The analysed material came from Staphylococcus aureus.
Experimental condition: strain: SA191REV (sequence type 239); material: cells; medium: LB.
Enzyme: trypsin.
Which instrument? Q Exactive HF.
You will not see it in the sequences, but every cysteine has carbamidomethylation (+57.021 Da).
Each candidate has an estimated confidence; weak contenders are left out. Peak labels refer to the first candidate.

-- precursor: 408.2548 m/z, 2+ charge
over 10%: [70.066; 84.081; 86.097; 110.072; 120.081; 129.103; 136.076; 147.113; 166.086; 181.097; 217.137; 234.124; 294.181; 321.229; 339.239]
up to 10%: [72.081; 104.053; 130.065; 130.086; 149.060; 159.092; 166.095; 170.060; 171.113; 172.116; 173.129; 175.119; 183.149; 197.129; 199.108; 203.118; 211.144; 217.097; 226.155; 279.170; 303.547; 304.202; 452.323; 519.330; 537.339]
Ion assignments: 120.081 [imm. F], 86.097 [imm. L/I], 166.086 [y1], 339.239 [b3], 70.066 [imm. P], 321.229 [b3-H2O], 84.081 [imm. K-NH3], 181.097 [int. PT-H2O], 226.155 [b2], 519.330 [b5-H2O], 537.339 [b5], 199.108 [int. PT], 211.144 [int. PI], 183.149 [int. PI-CO], 279.170 [y2], 171.113 [int. PT-CO]
Rank 1: KPIPTLF
Confidence: very likely
Close rivals: none close
Mods: none | Formula: C41H66N8O9 | Calculated mass: 814.4953 Da | Mass error: -0.3 ppm | Share of listed intensity explained: 68% | Backbone bonds with an ion: 4 of 6 | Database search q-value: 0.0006 | Measured neutral mass: 814.495 Da | Specificity: one end was not made by the enzyme | Order not fixed by the main ion series: K1-P2, P4-T5